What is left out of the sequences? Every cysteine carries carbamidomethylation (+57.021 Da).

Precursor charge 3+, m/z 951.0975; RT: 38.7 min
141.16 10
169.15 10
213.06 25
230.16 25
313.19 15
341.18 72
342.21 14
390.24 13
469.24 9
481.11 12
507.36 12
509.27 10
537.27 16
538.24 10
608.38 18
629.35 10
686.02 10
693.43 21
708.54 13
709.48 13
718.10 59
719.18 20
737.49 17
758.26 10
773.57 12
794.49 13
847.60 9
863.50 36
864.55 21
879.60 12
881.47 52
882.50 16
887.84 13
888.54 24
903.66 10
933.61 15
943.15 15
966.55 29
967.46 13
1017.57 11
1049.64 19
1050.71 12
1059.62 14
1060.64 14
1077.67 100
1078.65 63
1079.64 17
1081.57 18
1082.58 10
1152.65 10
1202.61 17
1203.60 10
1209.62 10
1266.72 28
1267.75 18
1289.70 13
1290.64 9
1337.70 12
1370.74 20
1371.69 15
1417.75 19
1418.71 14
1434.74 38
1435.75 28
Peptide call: NALAHTEGSPVPDQPAGGADGSEGVM[Oxidation]GADK
Probability correct: 0.99
Competing matches: none
Mods: oxidation on M26
Monoisotopic mass: 2850.2726 Da
Error: -0.7 ppm
Bond coverage: 17 of 29
Source protein: Uncharacterized protein (TGME49_284620, S8FB83)
Location: 2226-2255
Species: Toxoplasma gondii
Measured neutral mass: 2850.271 Da
Residues the ladder does not order: N1-H5, P10-V11, P12-D13, G21-E23, G24-V25, G27-K30
Peak annotations: 169.15 (b2-17) | 390.24 (y4) | 507.36 (b5) | 537.27 (y5) | 608.38 (b6) | 693.43 (y7) | 718.10 (y16(2+)) | 737.49 (b7) | 758.26 (b15(2+)) | 794.49 (b8) | 863.50 (b9-18) | 864.55 (b9-18 13C) | 881.47 (b9) | 882.50 (b9 13C) | 966.55 (y10) | 967.46 (y10 13C) | 1059.62 (b11-18) | 1077.67 (b11) | 1078.65 (b11 13C) | 1081.57 (y11) | 1082.58 (y11 13C) | 1152.65 (y12) | 1209.62 (y13) | 1266.72 (y14) | 1267.75 (y14 13C) | 1289.70 (b13) | 1290.64 (b13 13C) | 1337.70 (y15) | 1417.75 (b14) | 1418.71 (b14 13C) | 1434.74 (y16) | 1435.75 (y16 13C)

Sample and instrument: Species sampled: Toxoplasma gondii. The sample was digested using trypsin. Analysis was carried out on Orbitrap Eclipse. Fragment tolerance: 0.5 m/z.